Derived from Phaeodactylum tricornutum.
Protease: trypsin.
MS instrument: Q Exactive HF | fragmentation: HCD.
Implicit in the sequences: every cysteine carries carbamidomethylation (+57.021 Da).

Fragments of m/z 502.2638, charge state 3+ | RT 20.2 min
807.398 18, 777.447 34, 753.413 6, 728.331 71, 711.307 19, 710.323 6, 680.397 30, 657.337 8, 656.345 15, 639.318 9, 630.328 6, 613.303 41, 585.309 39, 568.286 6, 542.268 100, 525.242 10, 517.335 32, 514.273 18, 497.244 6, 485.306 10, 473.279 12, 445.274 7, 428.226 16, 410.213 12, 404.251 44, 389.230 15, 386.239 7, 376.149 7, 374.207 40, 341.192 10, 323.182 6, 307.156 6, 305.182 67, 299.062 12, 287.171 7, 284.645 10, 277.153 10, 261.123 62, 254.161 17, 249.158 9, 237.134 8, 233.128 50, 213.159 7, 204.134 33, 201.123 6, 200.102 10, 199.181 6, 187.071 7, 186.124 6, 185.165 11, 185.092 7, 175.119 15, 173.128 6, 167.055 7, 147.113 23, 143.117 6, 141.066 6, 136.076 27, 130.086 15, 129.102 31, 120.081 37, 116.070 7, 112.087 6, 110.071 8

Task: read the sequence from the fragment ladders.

At charge 3+, a precursor m/z of 502.2638 gives a neutral mass of 1503.770 Da.

The y series is read from the C-terminus and starts from water plus a proton (19.018):
y1 147.113: +128.095 = K
y2 204.134: +57.021 = G
y3 305.182: +101.048 = T
y4 404.251: +99.069 = V
y5 517.335: +113.084 = L/I
y6 680.397: +163.062 = Y
y7 777.447: +97.050 = P
From the last y ion up to MH+: 727.33 = a gap (residues unknown)

b series, read from the N-terminus, starting from a proton (1.007):
b2 254.161: +253.154 = possibly P + R
b3 341.192: +87.031 = S
b4 428.226: +87.034 = S
b5 542.268: +114.042 = N
b6 613.303: +71.035 = A
b7 728.331: +115.028 = D

That gives [253.154]SSNADPYLVTGK; these steps do not settle the rest. L = Leu or Ile.

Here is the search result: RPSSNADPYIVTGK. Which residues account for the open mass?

The gap of 253.154 is RP, calculated 253.154.
Whole peptide: calculated 1503.768 Da, measured 1503.770.

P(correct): 0.99
Assignments:
147.113  y1
204.134  y2
305.182  y3
404.251  y4
517.335  y5
680.397  y6
777.447  y7
389.230  y7++
254.161  b2
341.192  b3
428.226  b4
542.268  b5
613.303  b6
307.156  b6++
728.331  b7
129.102  y1-H2O
130.086  y1-NH3
186.124  y2-H2O
287.171  y3-H2O
386.239  y4-H2O
237.134  b2-NH3
323.182  b3-H2O
410.213  b4-H2O
525.242  b5-NH3
710.323  b7-H2O
711.307  b7-NH3
514.273  a5
585.309  a6
173.128  int(VT-CO)
185.092  int(PS)
185.165  int(IV-CO)
187.071  int(AD)
201.123  int(VT)
213.159  int(IV)
233.128  int(PY-CO)
249.158  int(YI-CO)
261.123  int(PY)
277.153  int(YI)
374.207  int(PYI)
376.149  int(DPY)
473.279  int(PYIV)
112.087  imm R-NH3
136.076  imm Y